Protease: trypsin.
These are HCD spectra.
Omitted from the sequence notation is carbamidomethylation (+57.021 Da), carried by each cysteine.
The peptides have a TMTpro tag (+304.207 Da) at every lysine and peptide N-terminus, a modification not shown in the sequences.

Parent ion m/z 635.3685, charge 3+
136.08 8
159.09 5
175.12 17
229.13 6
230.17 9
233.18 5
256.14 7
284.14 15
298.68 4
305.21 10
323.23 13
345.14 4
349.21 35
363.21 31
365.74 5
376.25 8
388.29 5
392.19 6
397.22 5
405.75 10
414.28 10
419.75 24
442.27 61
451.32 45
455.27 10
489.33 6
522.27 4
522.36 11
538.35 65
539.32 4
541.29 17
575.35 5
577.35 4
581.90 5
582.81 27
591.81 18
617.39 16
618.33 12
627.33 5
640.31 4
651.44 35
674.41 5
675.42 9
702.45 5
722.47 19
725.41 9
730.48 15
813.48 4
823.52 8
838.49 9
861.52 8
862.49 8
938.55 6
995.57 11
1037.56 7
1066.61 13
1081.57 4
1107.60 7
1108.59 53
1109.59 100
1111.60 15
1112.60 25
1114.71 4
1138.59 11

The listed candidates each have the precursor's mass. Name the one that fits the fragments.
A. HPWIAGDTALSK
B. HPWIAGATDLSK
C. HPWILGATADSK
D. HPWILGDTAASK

It's A: HPWIAGDTALSK. A count of matched b and y ions gives 19 for A, 14 for B, 9 for C and 9 for D.

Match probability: 99%
Peak assignments: Imm-W 159.09; internal PW-CO 256.14; internal PW 284.14; whole tag 305.21; internal AGDT 345.14; b3²⁺ 363.21; internal PWI 397.22; a1 414.28; b4²⁺ 419.75; b1 442.27; y1 451.32; b5²⁺ 455.27; y2 538.35; b2 539.32; b7²⁺ 541.29; b8-H2O²⁺ 582.81; b8²⁺ 591.81; b9-H2O²⁺ 618.33; b9²⁺ 627.33; internal PWIAGD 640.31; y3 651.44; y4 722.47; b3 725.41; y5 823.52; b4 838.49; y6 938.55; y7 995.57; y8 1066.61; b7 1081.57